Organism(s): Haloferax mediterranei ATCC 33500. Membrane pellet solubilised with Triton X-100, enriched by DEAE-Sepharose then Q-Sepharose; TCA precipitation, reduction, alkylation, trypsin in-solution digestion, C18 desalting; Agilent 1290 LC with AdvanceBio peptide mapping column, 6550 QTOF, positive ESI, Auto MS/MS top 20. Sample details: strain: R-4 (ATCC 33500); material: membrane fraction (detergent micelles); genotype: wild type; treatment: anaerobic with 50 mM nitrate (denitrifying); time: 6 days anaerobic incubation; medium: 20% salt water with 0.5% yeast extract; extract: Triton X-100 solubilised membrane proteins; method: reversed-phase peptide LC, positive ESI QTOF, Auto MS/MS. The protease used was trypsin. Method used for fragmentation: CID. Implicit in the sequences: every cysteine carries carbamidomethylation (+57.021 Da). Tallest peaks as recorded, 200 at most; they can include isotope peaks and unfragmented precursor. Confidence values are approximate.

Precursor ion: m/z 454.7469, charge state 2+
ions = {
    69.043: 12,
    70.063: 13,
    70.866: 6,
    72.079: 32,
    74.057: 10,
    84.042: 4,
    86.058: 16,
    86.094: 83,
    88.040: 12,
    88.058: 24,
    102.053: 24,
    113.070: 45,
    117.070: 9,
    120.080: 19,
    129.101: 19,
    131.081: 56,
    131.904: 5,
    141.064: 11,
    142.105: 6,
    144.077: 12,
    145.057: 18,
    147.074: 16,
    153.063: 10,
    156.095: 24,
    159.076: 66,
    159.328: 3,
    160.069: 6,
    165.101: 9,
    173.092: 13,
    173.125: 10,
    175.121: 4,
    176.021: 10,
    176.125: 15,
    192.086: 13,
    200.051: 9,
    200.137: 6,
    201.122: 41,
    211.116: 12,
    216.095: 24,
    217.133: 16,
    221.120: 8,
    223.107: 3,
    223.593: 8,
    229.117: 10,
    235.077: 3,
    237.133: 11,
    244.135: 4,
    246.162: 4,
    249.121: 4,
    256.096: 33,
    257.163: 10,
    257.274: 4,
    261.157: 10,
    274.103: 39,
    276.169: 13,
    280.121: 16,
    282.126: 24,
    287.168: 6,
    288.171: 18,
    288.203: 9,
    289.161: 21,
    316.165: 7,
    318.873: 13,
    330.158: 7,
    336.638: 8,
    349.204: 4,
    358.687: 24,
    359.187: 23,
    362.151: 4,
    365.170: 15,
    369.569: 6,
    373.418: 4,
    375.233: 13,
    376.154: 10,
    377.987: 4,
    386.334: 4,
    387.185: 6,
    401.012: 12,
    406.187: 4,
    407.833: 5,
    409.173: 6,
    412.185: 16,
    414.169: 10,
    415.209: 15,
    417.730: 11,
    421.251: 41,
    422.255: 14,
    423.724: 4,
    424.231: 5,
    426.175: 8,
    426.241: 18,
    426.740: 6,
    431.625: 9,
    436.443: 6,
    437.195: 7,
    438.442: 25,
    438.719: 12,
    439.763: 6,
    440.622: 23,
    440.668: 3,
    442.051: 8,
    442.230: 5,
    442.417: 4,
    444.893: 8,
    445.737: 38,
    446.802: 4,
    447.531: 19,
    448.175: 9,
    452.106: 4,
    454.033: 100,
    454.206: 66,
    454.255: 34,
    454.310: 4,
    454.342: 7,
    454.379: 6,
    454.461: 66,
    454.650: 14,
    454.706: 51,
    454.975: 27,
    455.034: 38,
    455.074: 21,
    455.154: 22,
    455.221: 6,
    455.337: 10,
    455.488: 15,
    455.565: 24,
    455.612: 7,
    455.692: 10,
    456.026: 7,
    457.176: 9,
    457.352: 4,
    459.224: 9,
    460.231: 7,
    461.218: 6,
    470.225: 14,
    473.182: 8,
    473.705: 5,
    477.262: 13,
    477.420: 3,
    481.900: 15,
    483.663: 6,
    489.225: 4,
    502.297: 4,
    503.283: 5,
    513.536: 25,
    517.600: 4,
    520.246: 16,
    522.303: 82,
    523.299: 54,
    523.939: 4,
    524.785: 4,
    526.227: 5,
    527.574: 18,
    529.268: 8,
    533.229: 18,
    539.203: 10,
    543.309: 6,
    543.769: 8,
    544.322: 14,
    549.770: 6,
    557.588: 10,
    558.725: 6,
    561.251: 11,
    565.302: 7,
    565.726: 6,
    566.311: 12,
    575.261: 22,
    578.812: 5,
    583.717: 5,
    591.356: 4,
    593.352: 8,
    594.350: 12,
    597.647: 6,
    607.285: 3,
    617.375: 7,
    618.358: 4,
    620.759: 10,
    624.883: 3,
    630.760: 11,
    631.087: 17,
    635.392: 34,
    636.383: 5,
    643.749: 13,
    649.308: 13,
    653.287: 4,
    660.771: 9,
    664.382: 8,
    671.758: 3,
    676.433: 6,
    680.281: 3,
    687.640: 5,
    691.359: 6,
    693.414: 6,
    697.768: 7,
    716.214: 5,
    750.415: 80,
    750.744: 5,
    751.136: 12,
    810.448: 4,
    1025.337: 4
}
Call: GTDITFVR (very strong, 98%)
Chemical formula: C40H65N11O13
Error: +3.2 ppm
Share of listed intensity explained: 25%
Bond coverage: 6 of 7
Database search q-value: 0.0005
Neutral mass: 907.479 Da
Peak labels: 175.121 y1, 421.251 y3, 522.303 y4, 635.392 y5, 750.415 y6, 426.241 y7++, 159.076 b2, 274.103 b3, 387.185 b4, 257.163 y2-NH3, 617.375 y5-H2O, 618.358 y5-NH3, 141.064 b2-H2O, 256.096 b3-H2O, 470.225 b5-H2O, 131.081 a2, 445.737 parent-H2O++, 72.079 imm(V), 86.094 imm(L/I), 88.040 imm(D), 120.080 imm(F), 422.255 y3 M+1, 426.740 y7++ M+1